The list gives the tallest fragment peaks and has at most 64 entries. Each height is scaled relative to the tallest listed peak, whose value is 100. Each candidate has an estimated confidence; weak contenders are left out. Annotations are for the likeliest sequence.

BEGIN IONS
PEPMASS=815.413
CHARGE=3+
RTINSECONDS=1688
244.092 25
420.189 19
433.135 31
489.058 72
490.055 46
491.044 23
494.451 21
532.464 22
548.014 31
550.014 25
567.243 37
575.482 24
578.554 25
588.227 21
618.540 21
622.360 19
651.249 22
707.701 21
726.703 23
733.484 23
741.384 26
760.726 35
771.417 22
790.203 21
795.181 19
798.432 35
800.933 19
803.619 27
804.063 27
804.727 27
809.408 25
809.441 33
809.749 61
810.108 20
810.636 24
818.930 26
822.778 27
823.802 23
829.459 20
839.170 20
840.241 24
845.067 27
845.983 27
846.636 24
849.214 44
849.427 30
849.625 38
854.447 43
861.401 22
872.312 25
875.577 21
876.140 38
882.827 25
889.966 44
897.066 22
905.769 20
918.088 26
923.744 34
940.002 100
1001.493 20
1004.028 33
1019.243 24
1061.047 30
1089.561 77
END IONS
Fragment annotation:
- y5, 567.243
- b5, 588.227
- prec-H2O+++, 809.408
- prec-NH3+++, 809.749
- b15++, 818.930
- b16++, 854.447
- b17++, 889.966
- b20++, 1061.047
- b21++, 1089.561
Likeliest peptide: TENQDGKIPEKVTPVAAVQDGFT
Confidence: 0.90
PTMs: none
Explained intensity: 19%
Bonds covered: 7 of 22
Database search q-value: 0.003

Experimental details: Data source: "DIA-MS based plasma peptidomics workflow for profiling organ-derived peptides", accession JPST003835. organism=Mus musculus. Recorded for this sample: material: hippocampus; extract: endogenous peptide extract. The peptides were not produced by a protease digestion step. Measured on timsTOF HT.